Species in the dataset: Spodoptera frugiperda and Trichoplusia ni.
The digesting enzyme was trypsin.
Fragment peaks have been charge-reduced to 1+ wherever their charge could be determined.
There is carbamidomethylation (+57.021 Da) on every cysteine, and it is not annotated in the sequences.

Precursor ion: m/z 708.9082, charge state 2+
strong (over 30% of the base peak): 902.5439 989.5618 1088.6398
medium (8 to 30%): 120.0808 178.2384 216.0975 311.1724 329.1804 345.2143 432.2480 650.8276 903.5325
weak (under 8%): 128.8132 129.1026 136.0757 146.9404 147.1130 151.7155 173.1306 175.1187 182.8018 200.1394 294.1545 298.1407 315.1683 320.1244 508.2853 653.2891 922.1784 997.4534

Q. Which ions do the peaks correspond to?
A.
147.1130  y1
345.2143  y3
432.2480  y4
902.5439  y8
989.5618  y9
1088.6398  y10
329.1804  b3
129.1026  y1-H2O
311.1724  b3-H2O
173.1306  a2
216.0975  internal SQ
315.1683  internal SQV
120.0808  immonium F

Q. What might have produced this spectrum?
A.
1. ISQVSPFLLSPTK: 99%

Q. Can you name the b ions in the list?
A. b3.

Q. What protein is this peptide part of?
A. Uncharacterized protein LOC113492127 isoform X1 (LOC113492127, A0A7E5VAF0, Trichoplusia ni), residues 1873 to 1885.

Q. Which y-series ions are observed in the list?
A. y1, y3, y4, y8, y9 and y10.